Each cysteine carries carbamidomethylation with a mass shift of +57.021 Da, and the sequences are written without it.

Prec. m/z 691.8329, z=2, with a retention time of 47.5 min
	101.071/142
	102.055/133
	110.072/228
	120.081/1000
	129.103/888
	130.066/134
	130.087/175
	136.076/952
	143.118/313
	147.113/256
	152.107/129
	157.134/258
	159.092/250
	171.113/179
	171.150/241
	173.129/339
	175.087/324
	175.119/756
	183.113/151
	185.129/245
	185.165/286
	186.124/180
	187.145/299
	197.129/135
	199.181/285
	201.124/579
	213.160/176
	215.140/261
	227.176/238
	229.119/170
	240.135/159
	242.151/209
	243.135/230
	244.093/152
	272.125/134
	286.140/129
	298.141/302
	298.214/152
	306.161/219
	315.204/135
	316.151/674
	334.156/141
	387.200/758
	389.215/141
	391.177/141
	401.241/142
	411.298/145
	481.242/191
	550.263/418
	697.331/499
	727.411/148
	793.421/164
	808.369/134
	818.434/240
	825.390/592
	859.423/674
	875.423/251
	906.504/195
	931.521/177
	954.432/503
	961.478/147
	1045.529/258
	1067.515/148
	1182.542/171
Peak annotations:
101.071: imm(Q)
102.055: imm(E)
120.081: imm(F)
136.076: imm(Y)
173.129: a2
175.119: y1
183.113: b2-H2O
201.124: b2
215.140: internal LE-CO
229.119: internal DL
243.135: internal LE
298.141: b3-H2O
316.151: b3
387.200: y3
550.263: y4
697.331: y5
808.369: y6-NH3
825.390: y6
954.432: y7
1067.515: y8
1182.542: y9
Putative peptide: LSDLEQFYPDR
Match probability: 99%
Alternatives: none
Modified residues: none | Explained intensity: 48% | Bonds covered: 8 of 10 | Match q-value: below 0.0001 | Observed mass: 1381.651 Da

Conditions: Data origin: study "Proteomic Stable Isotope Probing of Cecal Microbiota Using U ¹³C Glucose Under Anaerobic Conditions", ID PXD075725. Recorded for this sample: organism: mouse cecal microbiota; treatment: 100% U-13C glucose labelling; medium: deoxygenated M9 medium with 0.3 g/L sodium thioglycolate; setting: anaerobic incubation. The peptides result from digestion with trypsin. For these measurements the instrument was Orbitrap Fusion Lumos and fragmentation was done by HCD.